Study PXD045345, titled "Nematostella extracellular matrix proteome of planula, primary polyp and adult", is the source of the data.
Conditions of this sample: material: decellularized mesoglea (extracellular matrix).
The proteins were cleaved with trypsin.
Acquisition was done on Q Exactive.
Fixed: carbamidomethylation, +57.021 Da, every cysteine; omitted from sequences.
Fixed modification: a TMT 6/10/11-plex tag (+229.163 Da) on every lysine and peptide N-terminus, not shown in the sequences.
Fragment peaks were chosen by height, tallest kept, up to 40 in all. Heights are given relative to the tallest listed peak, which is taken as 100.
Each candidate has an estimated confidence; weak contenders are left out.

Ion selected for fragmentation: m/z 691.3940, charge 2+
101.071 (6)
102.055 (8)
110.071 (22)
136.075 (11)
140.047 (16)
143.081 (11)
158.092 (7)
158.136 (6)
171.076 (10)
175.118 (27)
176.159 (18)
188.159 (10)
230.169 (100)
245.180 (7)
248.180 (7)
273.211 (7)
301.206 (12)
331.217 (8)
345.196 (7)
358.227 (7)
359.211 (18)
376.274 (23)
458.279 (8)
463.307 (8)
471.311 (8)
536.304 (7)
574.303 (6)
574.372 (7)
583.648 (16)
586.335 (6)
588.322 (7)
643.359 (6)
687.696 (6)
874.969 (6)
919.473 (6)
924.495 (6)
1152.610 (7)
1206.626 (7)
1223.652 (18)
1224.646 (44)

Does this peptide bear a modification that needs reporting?
No, nothing to report.

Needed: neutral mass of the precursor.
1380.773 Da [(m/z − 1.00728) × 2].

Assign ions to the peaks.
376.27,y1 +K
463.31,y2 +S
924.50,y6
359.21,b1 +E
458.28,b2 +V
586.34,b3 +Q
643.36,b4 +G
919.47,b6 +FE
331.22,a1
101.07,Imm-Q
102.06,Imm-E
230.17,intact tag

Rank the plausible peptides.
#1 EVQGFESK - 0.90